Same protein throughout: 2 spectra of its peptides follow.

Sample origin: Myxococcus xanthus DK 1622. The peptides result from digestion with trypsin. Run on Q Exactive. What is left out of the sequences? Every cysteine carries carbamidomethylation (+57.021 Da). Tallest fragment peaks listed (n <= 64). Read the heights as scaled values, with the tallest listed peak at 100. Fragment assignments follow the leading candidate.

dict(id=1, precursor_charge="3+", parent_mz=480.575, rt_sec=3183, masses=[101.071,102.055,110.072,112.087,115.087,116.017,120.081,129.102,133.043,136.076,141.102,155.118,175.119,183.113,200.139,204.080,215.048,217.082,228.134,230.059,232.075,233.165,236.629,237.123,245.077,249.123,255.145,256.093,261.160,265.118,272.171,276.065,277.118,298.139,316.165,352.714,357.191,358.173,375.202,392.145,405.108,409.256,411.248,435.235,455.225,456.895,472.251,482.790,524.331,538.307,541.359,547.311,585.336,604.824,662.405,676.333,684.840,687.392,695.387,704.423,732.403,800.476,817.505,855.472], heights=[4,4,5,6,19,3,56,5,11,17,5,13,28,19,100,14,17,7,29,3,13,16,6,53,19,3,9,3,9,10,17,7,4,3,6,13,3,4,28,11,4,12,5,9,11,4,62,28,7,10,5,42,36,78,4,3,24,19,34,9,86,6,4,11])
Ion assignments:
604.824 y9^2+
120.081 imm F
547.311 y8^2+
175.119 y1
482.790 y7^2+
684.840 y10^2+
687.392 y5-17
272.171 y2
136.076 imm Y
204.080 a2
352.714 y5^2+
232.075 b2
409.256 y6^2+
392.145 DEF internal
133.043 imm C(cam)
538.307 y8-18^2+
255.145 y2-17
704.423 y5
524.331 y4-17
800.476 y6-17
112.087 imm R-17
411.248 y3-17
541.359 y4
102.055 imm E
405.108 CDE internal
817.505 y6
456.895 y10^3+
676.333 y10-17^2+
Matches:
* ACDEFIYLRPR (prob. 0.99)
Further peaks fit a co-eluting peptide: NLFLPAER (2+), giving b2 228.134, b3 375.202, y4 472.251, b5 585.336, y6 732.403

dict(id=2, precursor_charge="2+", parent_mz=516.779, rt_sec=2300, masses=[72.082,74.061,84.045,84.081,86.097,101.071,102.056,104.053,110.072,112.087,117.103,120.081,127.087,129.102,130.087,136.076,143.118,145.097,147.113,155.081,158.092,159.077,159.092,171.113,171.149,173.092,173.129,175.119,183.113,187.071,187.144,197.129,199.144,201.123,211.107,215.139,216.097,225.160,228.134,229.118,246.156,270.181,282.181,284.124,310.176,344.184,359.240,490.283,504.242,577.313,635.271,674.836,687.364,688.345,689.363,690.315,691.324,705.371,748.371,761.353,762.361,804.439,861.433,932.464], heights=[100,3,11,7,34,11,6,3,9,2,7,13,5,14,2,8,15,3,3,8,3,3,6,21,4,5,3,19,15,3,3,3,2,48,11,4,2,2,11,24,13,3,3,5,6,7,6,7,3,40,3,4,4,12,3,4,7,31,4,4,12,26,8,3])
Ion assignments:
72.082 imm V
201.123 a2
577.313 y5
86.097 imm L/I
705.371 y6
804.439 y7
229.118 b2
175.119 y1
246.156 y2
688.345 y6-17
211.107 b2-18
101.071 imm Q
228.134 VQ internal
84.045 imm E-18
490.283 y4
344.184 y6-18^2+
359.240 y3
102.056 a1
310.176 b3-18
687.364 y6-18
171.149 VV-28 internal
104.053 imm M
158.092 y1-17
112.087 imm R-17
216.097 QS internal
199.144 VV internal
Matches:
* EVVQSMLAR (prob. 0.99)

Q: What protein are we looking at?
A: HTH OST-type domain-containing protein (MXAN_0030, Q1DGB0).

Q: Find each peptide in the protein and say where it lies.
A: ACDEFIYLRPR (145-155), EVVQSMLAR (217-225).

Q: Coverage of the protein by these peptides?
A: covered=20; length=320 residues; coverage=6%